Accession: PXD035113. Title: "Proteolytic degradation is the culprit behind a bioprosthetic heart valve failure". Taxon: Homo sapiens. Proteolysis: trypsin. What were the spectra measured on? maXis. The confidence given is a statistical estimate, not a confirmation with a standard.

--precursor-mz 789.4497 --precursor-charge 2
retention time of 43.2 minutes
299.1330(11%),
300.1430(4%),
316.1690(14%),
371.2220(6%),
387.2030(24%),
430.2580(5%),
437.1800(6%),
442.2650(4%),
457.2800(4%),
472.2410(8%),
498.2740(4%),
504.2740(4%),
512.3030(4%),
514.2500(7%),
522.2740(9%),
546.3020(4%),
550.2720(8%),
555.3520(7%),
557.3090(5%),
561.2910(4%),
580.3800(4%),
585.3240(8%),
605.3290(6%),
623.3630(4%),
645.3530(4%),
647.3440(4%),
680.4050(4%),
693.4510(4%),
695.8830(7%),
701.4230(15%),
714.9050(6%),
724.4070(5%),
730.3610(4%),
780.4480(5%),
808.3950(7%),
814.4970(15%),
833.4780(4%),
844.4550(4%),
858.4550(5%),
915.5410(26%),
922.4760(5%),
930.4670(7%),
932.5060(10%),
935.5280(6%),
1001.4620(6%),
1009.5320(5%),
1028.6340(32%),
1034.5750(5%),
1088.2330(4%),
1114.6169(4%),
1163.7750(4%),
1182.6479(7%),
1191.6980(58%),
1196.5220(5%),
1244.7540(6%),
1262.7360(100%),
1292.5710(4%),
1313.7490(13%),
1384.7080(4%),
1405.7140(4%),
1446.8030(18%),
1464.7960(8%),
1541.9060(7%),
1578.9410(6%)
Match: LW(ox)AYLTIQELLAK
Est. probability: 90%
PTMs: oxidation on W2
Formula: C76H120N16O20
Calculated mass: 1576.8865 Da
Mass error: -1.0 ppm
Cleavages seen: 7 of 12
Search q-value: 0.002
Order taken from the database: Q8-K13
Explained peaks:
299.1330(11%) = ?,
300.1430(4%) = ?,
316.1690(14%) = b2,
371.2220(6%) = ?,
387.2030(24%) = b3,
430.2580(5%) = ?,
437.1800(6%) = int. W(ox)AY,
442.2650(4%) = ?,
457.2800(4%) = ?,
472.2410(8%) = int. TIQE,
498.2740(4%) = ?,
504.2740(4%) = ?,
512.3030(4%) = ?,
514.2500(7%) = ?,
522.2740(9%) = a4,
546.3020(4%) = ?,
550.2720(8%) = b4,
555.3520(7%) = y5-H2O,
557.3090(5%) = ?,
561.2910(4%) = ?,
580.3800(4%) = ?,
585.3240(8%) = ?,
605.3290(6%) = ?,
623.3630(4%) = y11-NH3++,
645.3530(4%) = ?,
647.3440(4%) = ?,
680.4050(4%) = ?,
693.4510(4%) = ?,
695.8830(7%) = ?,
701.4230(15%) = y6,
714.9050(6%) = ?,
724.4070(5%) = y12-NH3++,
730.3610(4%) = ?,
780.4480(5%) = precursor-H2O++,
808.3950(7%) = ?,
814.4970(15%) = y7,
833.4780(4%) = ?,
844.4550(4%) = ?,
858.4550(5%) = ?,
915.5410(26%) = y8,
922.4760(5%) = ?,
930.4670(7%) = ?,
932.5060(10%) = ?,
935.5280(6%) = ?,
1001.4620(6%) = ?,
1009.5320(5%) = ?,
1028.6340(32%) = y9,
1034.5750(5%) = ?,
1088.2330(4%) = ?,
1114.6169(4%) = ?,
1163.7750(4%) = ?,
1182.6479(7%) = ?,
1191.6980(58%) = y10,
1196.5220(5%) = ?,
1244.7540(6%) = ?,
1262.7360(100%) = y11,
1292.5710(4%) = ?,
1313.7490(13%) = ?,
1384.7080(4%) = ?,
1405.7140(4%) = ?,
1446.8030(18%) = y12-H2O,
1464.7960(8%) = y12,
1541.9060(7%) = ?,
1578.9410(6%) = ?